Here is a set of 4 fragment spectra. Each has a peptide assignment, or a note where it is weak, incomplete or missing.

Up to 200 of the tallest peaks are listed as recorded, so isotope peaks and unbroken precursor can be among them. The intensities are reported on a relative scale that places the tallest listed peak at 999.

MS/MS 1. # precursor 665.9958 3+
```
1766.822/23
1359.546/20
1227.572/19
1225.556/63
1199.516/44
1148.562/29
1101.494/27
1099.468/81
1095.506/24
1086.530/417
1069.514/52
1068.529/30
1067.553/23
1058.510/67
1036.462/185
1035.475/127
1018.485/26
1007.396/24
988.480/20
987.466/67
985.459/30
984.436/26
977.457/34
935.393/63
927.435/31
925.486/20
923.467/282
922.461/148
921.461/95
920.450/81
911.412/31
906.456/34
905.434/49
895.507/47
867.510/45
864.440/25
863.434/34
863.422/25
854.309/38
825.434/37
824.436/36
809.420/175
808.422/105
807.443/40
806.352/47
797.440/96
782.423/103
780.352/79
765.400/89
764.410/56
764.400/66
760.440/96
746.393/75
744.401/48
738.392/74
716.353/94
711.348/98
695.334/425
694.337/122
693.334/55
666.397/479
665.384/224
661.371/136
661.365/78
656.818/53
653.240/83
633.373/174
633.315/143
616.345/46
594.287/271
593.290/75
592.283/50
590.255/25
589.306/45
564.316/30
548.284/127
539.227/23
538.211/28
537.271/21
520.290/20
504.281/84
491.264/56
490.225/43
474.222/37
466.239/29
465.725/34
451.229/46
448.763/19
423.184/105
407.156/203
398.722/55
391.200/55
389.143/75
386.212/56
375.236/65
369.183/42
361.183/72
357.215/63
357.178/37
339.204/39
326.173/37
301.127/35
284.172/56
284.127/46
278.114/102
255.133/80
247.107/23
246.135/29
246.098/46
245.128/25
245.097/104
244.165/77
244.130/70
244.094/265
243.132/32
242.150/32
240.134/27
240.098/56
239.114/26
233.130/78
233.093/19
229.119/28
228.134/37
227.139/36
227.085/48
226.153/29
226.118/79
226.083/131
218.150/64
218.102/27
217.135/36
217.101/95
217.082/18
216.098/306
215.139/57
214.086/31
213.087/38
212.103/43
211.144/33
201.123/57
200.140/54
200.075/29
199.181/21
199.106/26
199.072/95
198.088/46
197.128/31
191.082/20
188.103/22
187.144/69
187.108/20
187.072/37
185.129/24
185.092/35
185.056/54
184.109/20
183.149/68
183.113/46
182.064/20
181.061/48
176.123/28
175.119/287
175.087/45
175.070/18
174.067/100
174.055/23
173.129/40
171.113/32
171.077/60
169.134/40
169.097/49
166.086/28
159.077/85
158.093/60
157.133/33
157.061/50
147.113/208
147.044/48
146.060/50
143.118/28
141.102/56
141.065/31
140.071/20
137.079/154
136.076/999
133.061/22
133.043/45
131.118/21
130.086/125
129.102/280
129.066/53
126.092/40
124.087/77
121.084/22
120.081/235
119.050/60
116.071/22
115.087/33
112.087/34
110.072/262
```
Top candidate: unidentified
Neutral mass: 1994.966 Da

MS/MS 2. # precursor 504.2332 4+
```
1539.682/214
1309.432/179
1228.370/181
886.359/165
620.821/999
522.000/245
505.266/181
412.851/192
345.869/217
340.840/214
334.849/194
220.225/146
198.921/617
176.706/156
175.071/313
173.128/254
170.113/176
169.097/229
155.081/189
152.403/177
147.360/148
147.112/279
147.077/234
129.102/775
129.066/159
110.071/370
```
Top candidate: none found
Neutral mass: 2012.904 Da

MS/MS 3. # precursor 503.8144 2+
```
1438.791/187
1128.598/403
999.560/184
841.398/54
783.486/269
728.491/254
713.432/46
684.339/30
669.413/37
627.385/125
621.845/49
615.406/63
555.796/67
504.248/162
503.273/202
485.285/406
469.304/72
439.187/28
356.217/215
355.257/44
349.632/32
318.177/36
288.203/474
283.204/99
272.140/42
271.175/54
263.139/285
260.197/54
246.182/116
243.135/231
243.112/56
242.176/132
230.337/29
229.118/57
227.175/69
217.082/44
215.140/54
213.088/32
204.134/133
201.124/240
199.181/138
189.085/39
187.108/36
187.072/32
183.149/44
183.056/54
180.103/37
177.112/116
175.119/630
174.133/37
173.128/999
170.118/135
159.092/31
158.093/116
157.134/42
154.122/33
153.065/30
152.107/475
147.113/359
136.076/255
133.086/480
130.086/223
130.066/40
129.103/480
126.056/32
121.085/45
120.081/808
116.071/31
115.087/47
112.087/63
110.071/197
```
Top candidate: no confident match
Neutral mass: 1005.614 Da

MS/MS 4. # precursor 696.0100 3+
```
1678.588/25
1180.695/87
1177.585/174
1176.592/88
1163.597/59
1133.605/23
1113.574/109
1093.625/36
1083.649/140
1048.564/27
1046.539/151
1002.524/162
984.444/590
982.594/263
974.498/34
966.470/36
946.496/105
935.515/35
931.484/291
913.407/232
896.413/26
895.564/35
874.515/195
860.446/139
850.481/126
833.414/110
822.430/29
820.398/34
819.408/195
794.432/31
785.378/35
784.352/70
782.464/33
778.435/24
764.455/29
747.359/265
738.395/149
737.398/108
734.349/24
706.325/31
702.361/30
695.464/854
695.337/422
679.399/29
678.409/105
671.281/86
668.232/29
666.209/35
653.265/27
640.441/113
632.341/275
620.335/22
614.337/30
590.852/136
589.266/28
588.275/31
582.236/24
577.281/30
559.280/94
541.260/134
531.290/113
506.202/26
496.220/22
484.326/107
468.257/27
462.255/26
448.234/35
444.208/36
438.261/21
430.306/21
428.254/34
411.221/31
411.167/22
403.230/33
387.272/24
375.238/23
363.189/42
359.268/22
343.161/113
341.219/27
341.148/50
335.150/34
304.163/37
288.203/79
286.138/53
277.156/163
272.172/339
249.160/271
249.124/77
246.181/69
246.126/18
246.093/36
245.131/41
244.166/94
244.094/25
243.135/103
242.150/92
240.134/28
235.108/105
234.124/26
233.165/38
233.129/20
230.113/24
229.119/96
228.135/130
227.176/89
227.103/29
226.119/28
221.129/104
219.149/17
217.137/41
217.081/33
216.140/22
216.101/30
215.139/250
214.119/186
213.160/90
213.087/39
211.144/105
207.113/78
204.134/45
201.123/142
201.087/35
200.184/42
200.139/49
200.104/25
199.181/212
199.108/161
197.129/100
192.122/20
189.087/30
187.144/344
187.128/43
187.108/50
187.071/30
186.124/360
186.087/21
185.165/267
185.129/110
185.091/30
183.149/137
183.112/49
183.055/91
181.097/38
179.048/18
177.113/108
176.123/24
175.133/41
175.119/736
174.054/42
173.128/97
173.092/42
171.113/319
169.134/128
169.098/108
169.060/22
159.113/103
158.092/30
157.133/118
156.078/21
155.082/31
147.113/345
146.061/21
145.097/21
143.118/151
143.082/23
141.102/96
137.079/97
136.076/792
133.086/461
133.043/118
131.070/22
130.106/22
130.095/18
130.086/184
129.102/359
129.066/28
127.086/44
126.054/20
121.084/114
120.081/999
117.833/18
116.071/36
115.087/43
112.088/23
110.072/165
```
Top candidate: no reliable match
Neutral mass: 2085.008 Da

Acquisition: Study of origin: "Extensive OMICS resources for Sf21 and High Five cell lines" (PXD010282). Species listed for the study: Spodoptera frugiperda and Trichoplusia ni. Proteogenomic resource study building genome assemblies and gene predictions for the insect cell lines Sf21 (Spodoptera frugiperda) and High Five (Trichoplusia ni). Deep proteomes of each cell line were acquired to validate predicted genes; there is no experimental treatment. Digestion: trypsin. The peak lists were processed by MaxQuant, which moves fragments of known charge to their 1+ m/z.